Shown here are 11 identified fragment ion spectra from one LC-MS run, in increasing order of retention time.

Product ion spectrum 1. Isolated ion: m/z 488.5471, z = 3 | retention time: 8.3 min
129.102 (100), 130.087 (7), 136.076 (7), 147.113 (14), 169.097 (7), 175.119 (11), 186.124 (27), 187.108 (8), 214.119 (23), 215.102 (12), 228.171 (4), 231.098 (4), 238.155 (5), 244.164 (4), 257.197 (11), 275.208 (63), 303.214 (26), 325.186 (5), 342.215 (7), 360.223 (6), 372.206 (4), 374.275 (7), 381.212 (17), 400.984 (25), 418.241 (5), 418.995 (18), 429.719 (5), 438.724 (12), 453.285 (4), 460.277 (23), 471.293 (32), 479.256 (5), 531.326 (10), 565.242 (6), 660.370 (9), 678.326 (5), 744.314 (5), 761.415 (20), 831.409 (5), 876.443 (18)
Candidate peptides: {"C[+58.0055]TKEEHLC[+58.0055]TQR": "highly likely"}
Peak identities:
* 175.119 = y1
* 565.242 = y4
* 678.326 = y5
Likely co-fragmented peptide: VDTEIDKR/2 at m/z 488.26, with b2 215.102, y2 303.214, y3 418.241, y4 531.326, y5 660.370, y6 761.415, y7 876.443

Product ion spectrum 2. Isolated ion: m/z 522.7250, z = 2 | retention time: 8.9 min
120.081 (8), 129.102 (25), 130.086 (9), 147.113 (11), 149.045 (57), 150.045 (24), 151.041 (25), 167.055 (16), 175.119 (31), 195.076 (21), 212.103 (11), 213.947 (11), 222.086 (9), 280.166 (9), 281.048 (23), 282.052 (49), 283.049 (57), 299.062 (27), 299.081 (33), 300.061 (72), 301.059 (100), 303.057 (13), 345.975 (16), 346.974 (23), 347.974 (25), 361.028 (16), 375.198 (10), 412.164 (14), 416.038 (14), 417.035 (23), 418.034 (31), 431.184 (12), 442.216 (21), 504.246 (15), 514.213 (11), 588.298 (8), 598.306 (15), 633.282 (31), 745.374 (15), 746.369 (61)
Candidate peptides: {"C[+58.0055]HLEEAER": "highly likely"}
Species: Mus musculus
Peak identities:
* 175.119 = y1
* 299.081 = b2
* 375.198 = y3
* 412.164 = b3
* 442.216 = y7++
* 504.246 = y4
* 514.213 = precursor-NH3++
* 633.282 = y5
* 746.369 = y6

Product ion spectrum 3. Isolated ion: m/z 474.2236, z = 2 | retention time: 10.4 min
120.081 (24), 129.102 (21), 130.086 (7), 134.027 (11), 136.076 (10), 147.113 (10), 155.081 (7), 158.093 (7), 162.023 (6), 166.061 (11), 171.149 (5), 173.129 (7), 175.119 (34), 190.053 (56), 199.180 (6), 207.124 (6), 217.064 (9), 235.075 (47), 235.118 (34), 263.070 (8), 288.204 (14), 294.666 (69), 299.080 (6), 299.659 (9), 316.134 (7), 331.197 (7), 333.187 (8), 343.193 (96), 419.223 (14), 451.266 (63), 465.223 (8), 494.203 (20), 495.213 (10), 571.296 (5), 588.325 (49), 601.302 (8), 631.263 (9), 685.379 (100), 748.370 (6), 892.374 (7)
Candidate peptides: {"C[+58.0055]TPHYIR": "highly likely"}
Peak identities:
* 134.027 = a1
* 136.076 = immonium Y
* 158.093 = y1-NH3
* 175.119 = y1
* 207.124 = int. PH-CO
* 235.075 = a2
* 235.118 = int. PH
* 263.070 = b2
* 288.204 = y2
* 294.666 = y4++
* 343.193 = y5++
* 451.266 = y3
* 465.223 = precursor-H2O++
* 571.296 = y4-NH3
* 588.325 = y4
* 685.379 = y5

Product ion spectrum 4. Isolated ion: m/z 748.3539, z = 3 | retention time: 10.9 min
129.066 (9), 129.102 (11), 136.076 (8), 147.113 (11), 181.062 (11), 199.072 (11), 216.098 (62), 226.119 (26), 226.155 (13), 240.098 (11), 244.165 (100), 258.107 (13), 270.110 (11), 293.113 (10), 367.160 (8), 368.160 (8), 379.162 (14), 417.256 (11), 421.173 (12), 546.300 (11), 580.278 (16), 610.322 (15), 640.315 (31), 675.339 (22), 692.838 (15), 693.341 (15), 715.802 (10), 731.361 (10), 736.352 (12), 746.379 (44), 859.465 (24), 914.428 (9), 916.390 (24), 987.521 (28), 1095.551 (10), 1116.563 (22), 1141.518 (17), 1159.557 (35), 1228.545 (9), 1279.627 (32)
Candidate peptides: {"ASEQGAEVSPQPM[Oxidation]APHPGPDPK": "highly likely"}
Modifications: oxidation on M13; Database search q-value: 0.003; Species: Mus musculus
Peak identities:
* 129.102 = y1-H2O
* 147.113 = y1
* 226.155 = y2-H2O
* 240.098 = int. GAE-H2O
* 244.165 = y2
* 258.107 = int. GAE
* 270.110 = b3-H2O
* 367.160 = int. PGPD
* 580.278 = y11++
* 610.322 = y6
* 692.838 = y13++
* 693.341 = y13++ M+1
* 736.352 = y14++
* 1095.551 = y11-CH4SO
* 1159.557 = y11

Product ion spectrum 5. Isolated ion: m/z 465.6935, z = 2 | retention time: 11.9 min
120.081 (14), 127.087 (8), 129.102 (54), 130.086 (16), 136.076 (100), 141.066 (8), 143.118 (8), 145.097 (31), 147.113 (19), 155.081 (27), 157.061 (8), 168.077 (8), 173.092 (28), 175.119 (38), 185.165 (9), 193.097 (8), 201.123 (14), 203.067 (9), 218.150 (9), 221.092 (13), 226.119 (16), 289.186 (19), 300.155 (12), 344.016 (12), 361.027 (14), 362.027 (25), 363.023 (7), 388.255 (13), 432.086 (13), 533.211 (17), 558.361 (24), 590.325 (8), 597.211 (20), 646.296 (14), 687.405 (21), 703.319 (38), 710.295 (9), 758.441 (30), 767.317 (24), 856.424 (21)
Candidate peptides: {"YGLNM[+15.9949]C[+58.0055]R": "highly likely"}
Species: Mus musculus
Peak identities:
* 136.076 = immonium Y
* 175.119 = y1
* 193.097 = a2
* 221.092 = b2
* 533.211 = y4-CH4SO
* 597.211 = y4
* 646.296 = y5-CH4SO
* 703.319 = y6-CH4SO
* 710.295 = y5
* 767.317 = y6

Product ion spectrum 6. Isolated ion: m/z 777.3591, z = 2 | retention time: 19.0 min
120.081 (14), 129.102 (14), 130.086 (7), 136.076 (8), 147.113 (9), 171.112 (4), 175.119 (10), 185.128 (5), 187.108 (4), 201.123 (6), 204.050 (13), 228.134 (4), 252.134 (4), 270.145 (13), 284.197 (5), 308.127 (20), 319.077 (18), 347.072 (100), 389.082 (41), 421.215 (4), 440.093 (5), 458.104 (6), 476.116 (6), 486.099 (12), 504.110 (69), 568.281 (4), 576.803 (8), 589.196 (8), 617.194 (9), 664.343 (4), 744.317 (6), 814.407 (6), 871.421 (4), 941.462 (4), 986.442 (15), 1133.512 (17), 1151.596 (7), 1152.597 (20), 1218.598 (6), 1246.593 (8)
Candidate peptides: {"DVEREDIEFIC[+58.0055]K": "highly likely"}
Species: Mus musculus
Peak identities:
* 120.081 = immonium F
* 129.102 = y1-H2O
* 130.086 = y1-NH3
* 147.113 = y1
* 187.108 = a2
* 308.127 = y2
* 421.215 = y3
* 568.281 = y4
* 744.317 = b6
* 986.442 = b8
* 1133.512 = b9
* 1218.598 = a10
* 1246.593 = b10

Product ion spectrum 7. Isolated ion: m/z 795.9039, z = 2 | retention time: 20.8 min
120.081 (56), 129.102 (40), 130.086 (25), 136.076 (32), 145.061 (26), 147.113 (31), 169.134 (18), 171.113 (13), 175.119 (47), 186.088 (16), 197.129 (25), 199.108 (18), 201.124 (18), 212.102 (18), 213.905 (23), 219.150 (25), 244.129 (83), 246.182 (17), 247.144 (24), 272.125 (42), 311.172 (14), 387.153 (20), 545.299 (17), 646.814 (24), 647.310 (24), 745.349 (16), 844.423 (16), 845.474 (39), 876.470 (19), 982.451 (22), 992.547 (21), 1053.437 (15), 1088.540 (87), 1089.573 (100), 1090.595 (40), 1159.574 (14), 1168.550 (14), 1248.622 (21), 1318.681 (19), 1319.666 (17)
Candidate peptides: {"VFANAPDSAC[+58.0055]VIGLR": "highly likely"}
Species: Mus musculus
Peak identities:
* 120.081 = immonium F
* 175.119 = y1
* 219.150 = a2
* 247.144 = b2
* 876.470 = y8
* 1088.540 = y10
* 1159.574 = y11

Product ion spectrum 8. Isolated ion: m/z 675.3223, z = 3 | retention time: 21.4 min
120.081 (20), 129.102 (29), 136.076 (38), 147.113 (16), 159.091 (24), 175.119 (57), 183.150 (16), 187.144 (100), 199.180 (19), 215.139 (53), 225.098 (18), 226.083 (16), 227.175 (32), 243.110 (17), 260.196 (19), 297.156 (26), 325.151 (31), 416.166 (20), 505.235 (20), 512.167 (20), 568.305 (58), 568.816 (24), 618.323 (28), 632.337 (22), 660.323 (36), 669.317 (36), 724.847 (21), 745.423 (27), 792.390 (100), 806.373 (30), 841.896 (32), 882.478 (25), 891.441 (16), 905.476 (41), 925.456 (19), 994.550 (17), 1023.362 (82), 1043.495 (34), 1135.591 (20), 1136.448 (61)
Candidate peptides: {"QNVAYEYLC[+58.0055]HLEEAKR": "highly likely"}
Peak identities:
* 136.076 = immonium Y
* 175.119 = y1
* 225.098 = b2-H2O
* 226.083 = b2-NH3
* 243.110 = b2
* 325.151 = b3-NH3
* 632.337 = y5
* 660.323 = y10++
* 669.317 = precursor-H2O+++
* 724.847 = y11++
* 745.423 = y6
* 806.373 = y12++
* 841.896 = y13++
* 882.478 = y7
* 891.441 = y14++
* 1043.495 = y8

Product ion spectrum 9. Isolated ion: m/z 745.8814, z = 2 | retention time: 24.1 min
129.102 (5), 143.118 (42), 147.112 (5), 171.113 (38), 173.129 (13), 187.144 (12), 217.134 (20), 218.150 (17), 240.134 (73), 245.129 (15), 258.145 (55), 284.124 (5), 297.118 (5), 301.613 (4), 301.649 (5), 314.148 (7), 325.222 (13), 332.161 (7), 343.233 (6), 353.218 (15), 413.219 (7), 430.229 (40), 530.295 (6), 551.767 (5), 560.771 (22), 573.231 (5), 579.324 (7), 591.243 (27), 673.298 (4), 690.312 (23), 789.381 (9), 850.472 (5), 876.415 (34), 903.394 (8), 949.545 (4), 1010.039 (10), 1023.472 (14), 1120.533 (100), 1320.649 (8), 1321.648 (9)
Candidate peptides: {"AVSLPFSVVC[+58.0055]PDAK": "highly likely"}
Species: Mus musculus
Peak identities:
* 129.102 = y1-H2O
* 143.118 = a2
* 147.112 = y1
* 171.113 = b2
* 217.134 = int. PF-CO
* 218.150 = y2
* 240.134 = b3-H2O
* 245.129 = int. PF
* 258.145 = b3
* 284.124 = int. PDA
* 314.148 = int. PFS-H2O
* 332.161 = int. PFS
* 353.218 = b4-H2O
* 430.229 = y4
* 530.295 = int. PFSVV
* 551.767 = y10-H2O++
* 560.771 = y10++
* 573.231 = y5-H2O
* 591.243 = y5
* 690.312 = y6
* 789.381 = y7
* 876.415 = y8
* 1023.472 = y9
* 1120.533 = y10
* 1320.649 = y12
* 1321.648 = y12 M+1

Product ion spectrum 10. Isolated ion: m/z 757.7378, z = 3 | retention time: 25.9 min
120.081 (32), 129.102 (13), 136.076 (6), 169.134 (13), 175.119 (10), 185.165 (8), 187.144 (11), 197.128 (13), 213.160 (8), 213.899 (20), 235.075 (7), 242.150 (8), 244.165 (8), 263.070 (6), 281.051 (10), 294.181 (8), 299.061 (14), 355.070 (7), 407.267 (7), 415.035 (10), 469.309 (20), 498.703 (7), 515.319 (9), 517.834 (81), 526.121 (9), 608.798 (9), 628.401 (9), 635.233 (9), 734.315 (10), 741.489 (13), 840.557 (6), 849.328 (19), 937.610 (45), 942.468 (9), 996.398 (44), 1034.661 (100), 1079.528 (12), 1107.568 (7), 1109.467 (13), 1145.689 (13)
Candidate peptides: {"TC[+58.0055]EKDVDFIQPPVLLTLGPK": "highly likely"}
Species: Mus musculus
Peak identities:
* 120.081 = immonium F
* 129.102 = y1-H2O
* 169.134 = int. PV-CO
* 185.165 = int. VL-CO
* 197.128 = int. PV
* 213.160 = int. VL
* 235.075 = a2
* 242.150 = int. IQ
* 244.165 = y2
* 263.070 = b2
* 294.181 = int. PPV
* 407.267 = int. PPVL
* 469.309 = y9++
* 498.703 = b8++
* 515.319 = y5
* 517.834 = y10++
* 628.401 = y6
* 635.233 = b5
* 741.489 = y7
* 840.557 = y8
* 849.328 = b7
* 937.610 = y9
* 996.398 = b8
* 1034.661 = y10
* 1145.689 = y11-NH3

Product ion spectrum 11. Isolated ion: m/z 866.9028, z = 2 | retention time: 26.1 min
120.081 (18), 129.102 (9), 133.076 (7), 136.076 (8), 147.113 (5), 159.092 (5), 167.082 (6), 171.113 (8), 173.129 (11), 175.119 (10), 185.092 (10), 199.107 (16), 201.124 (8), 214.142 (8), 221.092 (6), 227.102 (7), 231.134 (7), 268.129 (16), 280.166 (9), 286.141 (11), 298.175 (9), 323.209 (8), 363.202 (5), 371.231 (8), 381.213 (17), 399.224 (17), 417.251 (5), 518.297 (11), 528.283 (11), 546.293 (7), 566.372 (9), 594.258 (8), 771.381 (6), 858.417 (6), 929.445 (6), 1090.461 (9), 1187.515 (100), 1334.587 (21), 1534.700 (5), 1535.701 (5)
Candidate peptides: {"TPSLFPC[+58.0055]ASGAFSSFR": "highly likely"}
Species: Mus musculus
Peak identities:
* 120.081 = immonium F
* 167.082 = int. PS-H2O
* 171.113 = a2
* 173.129 = int. SL-CO
* 175.119 = y1
* 185.092 = int. PS
* 199.107 = b2
* 201.124 = int. SL
* 268.129 = b3-H2O
* 280.166 = int. PSL-H2O
* 286.141 = b3
* 298.175 = int. PSL
* 371.231 = a4
* 381.213 = b4-H2O
* 399.224 = b4
* 518.297 = a5
* 528.283 = b5-H2O
* 546.293 = b5
* 594.258 = y11++
* 771.381 = y7
* 858.417 = y8
* 929.445 = y9
* 1090.461 = y10
* 1187.515 = y11
* 1334.587 = y12
* 1534.700 = y14
* 1535.701 = y14 M+1

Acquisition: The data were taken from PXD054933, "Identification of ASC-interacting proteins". Sample: Mus musculus. The proteins underwent trypsin digestion. Instrument: Q Exactive HF; fragmentation: HCD.